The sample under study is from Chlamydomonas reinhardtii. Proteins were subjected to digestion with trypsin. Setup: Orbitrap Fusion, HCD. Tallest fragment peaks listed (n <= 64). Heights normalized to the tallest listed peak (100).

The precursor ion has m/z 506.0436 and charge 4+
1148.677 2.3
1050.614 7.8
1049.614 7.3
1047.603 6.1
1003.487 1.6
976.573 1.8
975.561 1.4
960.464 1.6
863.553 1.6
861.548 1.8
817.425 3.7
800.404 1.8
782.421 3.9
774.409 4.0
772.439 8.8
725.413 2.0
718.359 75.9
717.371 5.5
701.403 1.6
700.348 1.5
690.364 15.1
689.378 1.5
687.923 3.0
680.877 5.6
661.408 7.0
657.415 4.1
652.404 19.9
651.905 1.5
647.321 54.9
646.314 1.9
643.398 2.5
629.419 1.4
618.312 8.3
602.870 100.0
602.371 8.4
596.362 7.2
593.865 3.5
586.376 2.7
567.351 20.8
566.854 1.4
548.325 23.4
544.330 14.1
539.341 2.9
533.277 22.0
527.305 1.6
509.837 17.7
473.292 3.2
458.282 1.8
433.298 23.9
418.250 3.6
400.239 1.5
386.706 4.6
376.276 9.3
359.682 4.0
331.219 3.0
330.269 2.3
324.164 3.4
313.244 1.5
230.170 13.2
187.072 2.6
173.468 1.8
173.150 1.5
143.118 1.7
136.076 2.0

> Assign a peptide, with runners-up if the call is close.
(tmt)-TSDNAVADK(tmt)IDGK(tmt)
Confidence: confident, 99%
Also possible: none

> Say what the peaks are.
ion	m/z
internal AD	187.072
whole tag	230.170
b1	331.219
y1	376.276
b2-H2O	400.239
b2	418.250
y2	433.298
internal DK(tmt)	473.292
y5^2	509.837
b3	533.277
internal ADK(tmt)	544.330
y3	548.325
y6^2	567.351
internal DK(tmt)I	586.376
y7-H2O^2	593.865
y7^2	602.870
y4-H2O	643.398
b4	647.321
y8^2	652.404
internal ADK(tmt)I	657.415
y4	661.408
b9^2	680.877
y9^2	687.923
a5	690.364
b5-H2O	700.348
internal DK(tmt)ID	701.403
b5	718.359
b6-NH3	800.404
b6	817.425
b8	1003.487